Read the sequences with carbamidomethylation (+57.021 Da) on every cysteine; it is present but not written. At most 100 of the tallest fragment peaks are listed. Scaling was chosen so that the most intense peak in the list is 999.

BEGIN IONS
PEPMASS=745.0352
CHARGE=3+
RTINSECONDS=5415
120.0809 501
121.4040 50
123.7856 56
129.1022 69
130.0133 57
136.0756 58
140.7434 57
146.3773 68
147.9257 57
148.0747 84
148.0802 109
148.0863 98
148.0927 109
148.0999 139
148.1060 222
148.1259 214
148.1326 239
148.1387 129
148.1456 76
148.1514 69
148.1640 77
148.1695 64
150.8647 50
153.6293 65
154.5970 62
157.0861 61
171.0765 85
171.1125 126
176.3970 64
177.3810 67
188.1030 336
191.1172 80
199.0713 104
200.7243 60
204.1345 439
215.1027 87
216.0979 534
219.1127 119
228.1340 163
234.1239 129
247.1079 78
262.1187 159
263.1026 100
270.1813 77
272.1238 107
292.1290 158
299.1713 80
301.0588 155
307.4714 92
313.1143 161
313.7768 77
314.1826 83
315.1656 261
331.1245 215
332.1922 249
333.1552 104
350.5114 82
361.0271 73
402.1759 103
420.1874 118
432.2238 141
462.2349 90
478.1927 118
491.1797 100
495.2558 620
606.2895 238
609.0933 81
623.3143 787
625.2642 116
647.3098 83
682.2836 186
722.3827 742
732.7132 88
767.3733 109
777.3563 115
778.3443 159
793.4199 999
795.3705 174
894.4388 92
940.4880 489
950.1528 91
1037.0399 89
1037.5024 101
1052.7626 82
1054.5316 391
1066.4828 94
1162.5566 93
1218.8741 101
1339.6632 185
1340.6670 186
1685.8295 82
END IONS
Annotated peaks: {"y2+ +GK": 204.1345, "y3+ +Q": 332.1922, "y4+ +Y": 495.2558, "y5+ +Q": 623.3143, "y6+ +V": 722.3827, "y7+ +A": 793.4199, "y8+ +F": 940.4880, "y9+ +N": 1054.5316, "y12+ +DGL": 1339.6632, "b2+ +NT": 216.0979, "b3+ +D": 331.1245, "b4+ +F": 478.1927, "b5+ +F": 625.2642, "b6+ +G": 682.2836, "b7+ +L": 795.3705, "b8+ +V": 894.4388, "b10+ +DG": 1066.4828, "y1-H2O+": 129.1022, "y3-H2O+": 314.1826, "y3-NH3+": 315.1656, "y5-NH3+": 606.2895, "y8-NH3++": 462.2349, "y9-NH3+": 1037.5024, "b2-NH3+": 199.0713, "b3-H2O+": 313.1143, "b7-H2O+": 777.3563, "b7-NH3+": 778.3443, "a2+": 188.1030, "a7+": 767.3733, "internal GL": 171.1125, "internal FA-CO": 191.1172, "internal VD": 215.1027, "internal FA": 219.1127, "internal LN": 228.1340, "internal NF-CO": 234.1239, "internal NF": 262.1187, "internal DF": 263.1026, "internal GLV": 270.1813, "internal VDG": 272.1238, "internal QY": 292.1290, "internal AVQ": 299.1713, "internal NFA": 333.1552, "internal QYQ": 420.1874, "internal GLNF": 432.2238, "immonium F": 120.0809, "immonium Y": 136.0756, "y12+ isotope": 1340.6670}
Peptide matches:
  NTDFFGLVDGLNFAVQYQGK - 99%
Mods: none; Chemical formula: C103H149N25O31; Theoretical neutral mass: 2232.0851 Da; Precursor mass error: -0.6 ppm; Matched intensity: 73%; Backbone bonds with an ion: 16 of 19; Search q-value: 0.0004; Source protein: Outer membrane porin C (ompC, Q8XE41); Stretches of unproven order: N1-T2, D9-G10, G19-K20

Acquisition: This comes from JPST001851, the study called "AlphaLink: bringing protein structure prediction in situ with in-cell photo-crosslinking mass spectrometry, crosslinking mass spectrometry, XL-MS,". The sample is from Escherichia coli. Conditions of this sample: run type: fraction series; strain: K12; material: cells; treatment: photo-leucine labelling and in-cell UV crosslinking; dose: 0.75 mM photo-leucine; time: 22 h growth; medium: M9 minimal medium with 0.2% glucose; extract: membrane fraction, crosslinked peptides enriched by SCX and SEC; fraction: SCX20_SEC10. Peptides were generated by digestion with trypsin. Run on Orbitrap Fusion Lumos.